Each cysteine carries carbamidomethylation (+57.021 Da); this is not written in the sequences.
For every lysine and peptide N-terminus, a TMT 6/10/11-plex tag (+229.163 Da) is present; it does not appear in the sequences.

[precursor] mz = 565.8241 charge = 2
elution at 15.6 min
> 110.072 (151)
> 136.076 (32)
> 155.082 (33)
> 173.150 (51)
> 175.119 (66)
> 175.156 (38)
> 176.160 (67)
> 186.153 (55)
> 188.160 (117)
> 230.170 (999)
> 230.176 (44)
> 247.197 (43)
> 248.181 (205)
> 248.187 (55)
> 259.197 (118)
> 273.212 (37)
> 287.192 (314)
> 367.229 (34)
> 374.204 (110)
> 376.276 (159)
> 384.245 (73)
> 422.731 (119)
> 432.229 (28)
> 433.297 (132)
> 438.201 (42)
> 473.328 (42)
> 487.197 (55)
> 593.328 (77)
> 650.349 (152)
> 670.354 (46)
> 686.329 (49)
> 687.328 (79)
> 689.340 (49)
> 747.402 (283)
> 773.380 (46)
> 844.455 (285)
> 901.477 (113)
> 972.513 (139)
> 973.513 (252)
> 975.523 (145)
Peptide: GPPGCGK (prob. 0.99)
Formula: C43[13C]8H85N11[15N]2O13S
Matched intensity: 57%
Cleavages seen: 6 of 6
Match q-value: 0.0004
Observed mass: 1129.634 Da
Order not fixed by the main ion series: none
Marked peaks: whole tag (230.170); a1+ (259.197); b1+ (287.192); y5++ (374.204); y1+ (376.276); b2+ (384.245); y6++ (422.731); y2+ (433.297); y3+ (593.328); y4+ (650.349); y5+ (747.402); y6+ (844.455)

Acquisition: Taxon: Homo sapiens. The sample: run type: fraction series; material: cells; fraction: 5. The digest was prepared with trypsin. The mass spectrometer used was Q Exactive HF, with HCD as the fragmentation method.